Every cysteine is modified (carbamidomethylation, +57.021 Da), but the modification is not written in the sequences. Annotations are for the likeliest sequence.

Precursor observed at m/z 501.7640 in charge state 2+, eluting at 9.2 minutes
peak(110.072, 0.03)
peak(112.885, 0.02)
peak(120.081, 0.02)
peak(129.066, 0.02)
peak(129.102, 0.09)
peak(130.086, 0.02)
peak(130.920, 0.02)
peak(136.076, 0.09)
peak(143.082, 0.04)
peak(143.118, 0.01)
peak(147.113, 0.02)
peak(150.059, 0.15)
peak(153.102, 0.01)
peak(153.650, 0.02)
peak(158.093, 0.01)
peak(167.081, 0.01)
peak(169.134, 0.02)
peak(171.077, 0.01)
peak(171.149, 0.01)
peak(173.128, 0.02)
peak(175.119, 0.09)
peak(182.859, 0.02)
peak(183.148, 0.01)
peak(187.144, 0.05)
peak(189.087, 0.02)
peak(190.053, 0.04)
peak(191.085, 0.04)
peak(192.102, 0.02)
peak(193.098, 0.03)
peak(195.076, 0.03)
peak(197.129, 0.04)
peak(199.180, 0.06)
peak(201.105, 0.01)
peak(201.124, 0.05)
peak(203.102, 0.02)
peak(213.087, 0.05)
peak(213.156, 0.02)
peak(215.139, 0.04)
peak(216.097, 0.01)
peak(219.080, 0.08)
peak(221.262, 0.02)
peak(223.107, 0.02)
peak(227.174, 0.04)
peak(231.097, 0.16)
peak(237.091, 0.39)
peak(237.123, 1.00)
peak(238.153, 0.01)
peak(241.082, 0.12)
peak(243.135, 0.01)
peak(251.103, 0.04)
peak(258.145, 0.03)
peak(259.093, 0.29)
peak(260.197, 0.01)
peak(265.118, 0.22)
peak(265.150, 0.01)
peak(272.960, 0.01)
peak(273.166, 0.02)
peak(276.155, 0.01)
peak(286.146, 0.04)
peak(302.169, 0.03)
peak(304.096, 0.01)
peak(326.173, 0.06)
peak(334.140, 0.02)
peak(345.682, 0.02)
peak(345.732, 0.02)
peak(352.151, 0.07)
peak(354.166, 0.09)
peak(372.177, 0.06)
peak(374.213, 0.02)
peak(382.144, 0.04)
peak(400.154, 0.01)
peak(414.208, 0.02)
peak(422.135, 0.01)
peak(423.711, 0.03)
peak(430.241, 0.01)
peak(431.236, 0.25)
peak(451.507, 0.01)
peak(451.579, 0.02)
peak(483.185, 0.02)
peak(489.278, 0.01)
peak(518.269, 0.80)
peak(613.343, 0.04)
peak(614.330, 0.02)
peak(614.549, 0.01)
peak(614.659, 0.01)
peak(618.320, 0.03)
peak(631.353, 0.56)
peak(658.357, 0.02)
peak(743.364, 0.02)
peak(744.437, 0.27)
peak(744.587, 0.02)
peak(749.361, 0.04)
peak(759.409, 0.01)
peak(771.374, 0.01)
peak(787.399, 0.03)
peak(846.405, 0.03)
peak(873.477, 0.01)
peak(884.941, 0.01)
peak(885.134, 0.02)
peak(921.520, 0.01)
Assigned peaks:
  175.119 y1 +R
  374.213 y3 +AQ
  431.236 y4 +G
  518.269 y5 +S
  631.353 y6 +L
  744.437 y7 +I
  873.477 y8 +E
  259.093 b2 +EE
  372.177 b3 +I
  158.093 y1-NH3
  414.208 y4-NH3
  613.343 y6-H2O
  614.330 y6-NH3
  241.082 b2-H2O
  354.166 b3-H2O
  231.097 a2
  129.066 internal GA
  173.128 internal LS-CO
  199.180 internal IL-CO
  201.124 internal LS
  215.139 internal EI-CO
  216.097 internal SGA
  227.174 internal IL
  243.135 internal EI
  258.145 internal LSG
Best hit: EEILSGAQR
Assignment confidence: 99%
Calculated mass: 1001.5142 Da | From protein: Aspartate--tRNA ligase, cytoplasmic (DPS1, P04802) | Taxon: Saccharomyces cerevisiae | Stretches of unproven order: A7-Q8

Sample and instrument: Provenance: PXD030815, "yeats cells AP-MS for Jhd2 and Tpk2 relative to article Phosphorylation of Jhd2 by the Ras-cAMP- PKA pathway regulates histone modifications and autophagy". Species: Saccharomyces cerevisiae. Conditions of this sample: material: affinity-purified protein complexes from cell lysate; medium: YPD rich medium; time: grown to OD600 1.0; extract: anti-FLAG or IgG bead affinity purification, on-bead trypsin digest. The protein sample was treated with trypsin for digestion. Instrument = Q Exactive HF; fragmentation = HCD.